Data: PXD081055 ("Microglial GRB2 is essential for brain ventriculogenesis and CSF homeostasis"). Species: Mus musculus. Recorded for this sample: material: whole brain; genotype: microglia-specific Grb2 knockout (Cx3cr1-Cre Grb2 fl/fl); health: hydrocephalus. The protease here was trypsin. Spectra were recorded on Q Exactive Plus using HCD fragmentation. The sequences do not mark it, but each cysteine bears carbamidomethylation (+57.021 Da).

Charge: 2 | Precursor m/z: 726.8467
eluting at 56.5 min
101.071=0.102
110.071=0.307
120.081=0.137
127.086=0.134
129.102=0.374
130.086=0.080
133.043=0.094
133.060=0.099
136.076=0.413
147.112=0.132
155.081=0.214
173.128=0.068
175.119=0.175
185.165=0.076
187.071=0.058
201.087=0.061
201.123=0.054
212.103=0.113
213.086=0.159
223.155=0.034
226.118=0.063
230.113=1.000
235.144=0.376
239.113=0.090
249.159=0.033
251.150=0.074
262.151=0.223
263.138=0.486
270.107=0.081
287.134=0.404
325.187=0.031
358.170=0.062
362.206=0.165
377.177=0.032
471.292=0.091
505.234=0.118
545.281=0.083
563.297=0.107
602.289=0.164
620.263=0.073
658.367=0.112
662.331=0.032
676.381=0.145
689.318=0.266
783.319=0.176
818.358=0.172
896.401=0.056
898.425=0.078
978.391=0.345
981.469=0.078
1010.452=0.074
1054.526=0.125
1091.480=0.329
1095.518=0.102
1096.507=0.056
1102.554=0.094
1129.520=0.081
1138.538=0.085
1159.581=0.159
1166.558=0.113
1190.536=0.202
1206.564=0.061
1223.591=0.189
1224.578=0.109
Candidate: YVVLCESPQDSR
Chance of being right: 99%
Formula: C61H97N17O22S
Monoisotopic mass: 1451.6715 Da
Intensity explained: 37%
Source protein: TBC1 domain family member 15 (Tbc1d15, Q9CXF4)
Protein's organism: Mus musculus
Observed mass: 1451.679 Da
Order taken from the database: Y1-V2
Ion assignments:
101.071=0.102 "Q immonium"
110.071=0.307 "?"
120.081=0.137 "?"
127.086=0.134 "?"
129.102=0.374 "?"
130.086=0.080 "?"
133.043=0.094 "C(cam) immonium"
133.060=0.099 "?"
136.076=0.413 "Y immonium"
147.112=0.132 "?"
155.081=0.214 "?"
173.128=0.068 "?"
175.119=0.175 "y1"
185.165=0.076 "?"
187.071=0.058 "?"
201.087=0.061 "?"
201.123=0.054 "?"
212.103=0.113 "?"
213.086=0.159 "?"
223.155=0.034 "?"
226.118=0.063 "?"
230.113=1.000 "?"
235.144=0.376 "a2"
239.113=0.090 "?"
249.159=0.033 "?"
251.150=0.074 "?"
262.151=0.223 "y2"
263.138=0.486 "b2"
270.107=0.081 "?"
287.134=0.404 "?"
325.187=0.031 "?"
358.170=0.062 "?"
362.206=0.165 "b3"
377.177=0.032 "y3"
471.292=0.091 "?"
505.234=0.118 "y4"
545.281=0.083 "?"
563.297=0.107 "?"
602.289=0.164 "y5"
620.263=0.073 "?"
658.367=0.112 "?"
662.331=0.032 "?"
676.381=0.145 "?"
689.318=0.266 "y6"
783.319=0.176 "?"
818.358=0.172 "y7"
896.401=0.056 "?"
898.425=0.078 "?"
978.391=0.345 "y8"
981.469=0.078 "?"
1010.452=0.074 "?"
1054.526=0.125 "?"
1091.480=0.329 "y9"
1095.518=0.102 "?"
1096.507=0.056 "?"
1102.554=0.094 "?"
1129.520=0.081 "?"
1138.538=0.085 "?"
1159.581=0.159 "?"
1166.558=0.113 "?"
1190.536=0.202 "y10"
1206.564=0.061 "?"
1223.591=0.189 "?"
1224.578=0.109 "?"